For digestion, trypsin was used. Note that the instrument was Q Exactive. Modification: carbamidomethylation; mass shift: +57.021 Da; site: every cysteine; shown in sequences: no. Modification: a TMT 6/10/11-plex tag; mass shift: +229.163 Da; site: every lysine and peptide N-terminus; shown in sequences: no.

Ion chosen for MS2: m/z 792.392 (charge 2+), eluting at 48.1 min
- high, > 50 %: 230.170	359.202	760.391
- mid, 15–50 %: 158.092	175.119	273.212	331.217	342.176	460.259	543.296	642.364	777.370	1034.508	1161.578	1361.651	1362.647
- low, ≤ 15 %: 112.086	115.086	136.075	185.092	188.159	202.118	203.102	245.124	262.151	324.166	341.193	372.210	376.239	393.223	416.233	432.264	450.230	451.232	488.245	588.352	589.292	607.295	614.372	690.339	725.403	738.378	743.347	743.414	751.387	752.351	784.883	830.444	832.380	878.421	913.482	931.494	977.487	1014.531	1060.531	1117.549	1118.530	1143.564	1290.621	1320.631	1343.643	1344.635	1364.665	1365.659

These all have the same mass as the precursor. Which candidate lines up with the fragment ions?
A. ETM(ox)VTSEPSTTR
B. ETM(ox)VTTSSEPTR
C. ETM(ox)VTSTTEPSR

Candidate C, ETM(ox)VTSTTEPSR.

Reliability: 0.95
Ions assigned: [(112.086, "Imm-R-NH3"), (158.092, "y(1)-NH3"), (175.119, "y(1)"), (230.170, "cleaved tag"), (245.124, "y(2)-NH3"), (262.151, "y(2)"), (331.217, "a(1)"), (341.193, "y(3)-H2O"), (342.176, "y(3)-NH3"), (359.202, "y(3)"), (432.264, "a(2)"), (460.259, "b(2)"), (488.245, "y(4)"), (543.296, "b(3)-CH4SO"), (589.292, "y(5)"), (607.295, "b(3)"), (642.364, "b(4)-CH4SO"), (690.339, "y(6)"), (743.414, "b(5)-CH4SO"), (760.391, "prec-CH4SO^2"), (777.370, "y(7)"), (830.444, "b(6)-CH4SO"), (878.421, "y(8)"), (931.494, "b(7)-CH4SO"), (977.487, "y(9)"), (1161.578, "y(11)-CH4SO")]